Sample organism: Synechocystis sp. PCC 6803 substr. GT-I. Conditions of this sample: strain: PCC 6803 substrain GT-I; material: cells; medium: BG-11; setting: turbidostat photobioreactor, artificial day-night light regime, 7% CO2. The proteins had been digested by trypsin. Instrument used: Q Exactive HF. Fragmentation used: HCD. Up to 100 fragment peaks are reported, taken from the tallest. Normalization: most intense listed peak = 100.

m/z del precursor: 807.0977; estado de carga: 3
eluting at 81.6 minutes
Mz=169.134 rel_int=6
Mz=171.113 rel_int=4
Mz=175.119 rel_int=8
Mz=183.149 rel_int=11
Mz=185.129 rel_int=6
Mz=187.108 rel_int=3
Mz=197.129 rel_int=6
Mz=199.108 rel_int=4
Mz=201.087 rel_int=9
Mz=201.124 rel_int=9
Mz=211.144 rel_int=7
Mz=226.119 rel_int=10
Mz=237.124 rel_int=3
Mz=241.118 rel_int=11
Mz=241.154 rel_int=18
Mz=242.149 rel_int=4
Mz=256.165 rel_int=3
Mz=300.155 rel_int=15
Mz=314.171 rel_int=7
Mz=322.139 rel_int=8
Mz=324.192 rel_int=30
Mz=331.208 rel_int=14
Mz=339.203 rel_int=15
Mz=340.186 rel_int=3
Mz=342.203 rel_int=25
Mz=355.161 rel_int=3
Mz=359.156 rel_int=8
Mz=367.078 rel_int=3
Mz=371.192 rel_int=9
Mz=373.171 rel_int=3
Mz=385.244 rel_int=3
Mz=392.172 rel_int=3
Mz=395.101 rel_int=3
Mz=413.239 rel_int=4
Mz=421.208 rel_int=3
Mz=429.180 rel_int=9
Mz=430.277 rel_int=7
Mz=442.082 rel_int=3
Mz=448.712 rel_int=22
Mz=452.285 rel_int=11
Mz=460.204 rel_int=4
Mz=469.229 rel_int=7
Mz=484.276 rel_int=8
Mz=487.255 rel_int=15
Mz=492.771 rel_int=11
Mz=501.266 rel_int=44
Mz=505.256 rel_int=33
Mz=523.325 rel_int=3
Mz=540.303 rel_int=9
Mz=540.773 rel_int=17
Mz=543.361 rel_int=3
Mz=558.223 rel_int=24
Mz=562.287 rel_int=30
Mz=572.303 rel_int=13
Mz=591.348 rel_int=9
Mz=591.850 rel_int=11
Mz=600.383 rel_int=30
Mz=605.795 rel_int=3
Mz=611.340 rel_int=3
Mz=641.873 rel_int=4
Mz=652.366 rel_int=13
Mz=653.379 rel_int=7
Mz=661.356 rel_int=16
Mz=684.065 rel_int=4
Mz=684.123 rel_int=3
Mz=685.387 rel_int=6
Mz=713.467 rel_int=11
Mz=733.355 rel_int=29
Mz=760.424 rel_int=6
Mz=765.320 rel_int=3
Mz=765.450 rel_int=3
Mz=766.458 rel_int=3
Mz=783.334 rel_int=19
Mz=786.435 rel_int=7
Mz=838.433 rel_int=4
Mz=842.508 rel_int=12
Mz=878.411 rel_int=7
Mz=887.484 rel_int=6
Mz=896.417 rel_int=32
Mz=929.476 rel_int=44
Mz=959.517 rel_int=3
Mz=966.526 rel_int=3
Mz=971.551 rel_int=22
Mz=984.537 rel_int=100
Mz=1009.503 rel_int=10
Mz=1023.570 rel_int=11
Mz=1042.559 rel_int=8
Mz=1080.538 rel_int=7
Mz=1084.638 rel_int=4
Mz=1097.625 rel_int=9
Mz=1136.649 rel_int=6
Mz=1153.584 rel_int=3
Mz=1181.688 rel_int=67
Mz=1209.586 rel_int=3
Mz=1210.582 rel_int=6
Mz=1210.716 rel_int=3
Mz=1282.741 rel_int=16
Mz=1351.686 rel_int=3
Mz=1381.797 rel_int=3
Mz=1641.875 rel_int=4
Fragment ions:
y5: 501.266
y6 +A: 572.303
y7 +L: 685.387
y8 +T: 786.435
y9 +T: 887.484
y10 +P: 984.537
y10++: 492.771
y11 +I: 1097.625
b2 +[+26.0157]-VD: 241.118
b4 +MG: 429.180
b5 +E: 558.223
b7 +PQ: 783.334
b8 +L: 896.417
b9 +L: 1009.503
b10 +A: 1080.538
b11 +E: 1209.586
y10-H2O: 966.526
y11-H2O++: 540.303
b7-H2O: 765.320
b8-H2O: 878.411
int(PAG): 226.119
int(PTT): 300.155
int(LAE): 314.171
int(PQL): 339.203
int(EPQ): 355.161
int(IPTT): 413.239
int(PQLL): 452.285
int(PTTLA): 484.276
int(PQLLA): 523.325
int(PQLLAE): 652.366
Ranked matches:
1. [+26.0157]-VDMGEPQLLAELIPTTLAPAGEK (85%)
2. something unlisted (15%)
Modified residues: an acetaldehyde adduct on the N-terminus | Calculated monoisotopic mass: 2418.2716 Da | Precursor mass error: -0.1 ppm | Share of listed intensity explained: 37% | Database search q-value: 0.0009 | Taxon: Synechocystis sp. | Neutral mass: 2418.271 Da | Order taken from the database: V1-D2, M3-G4, P6-Q7, P19-K23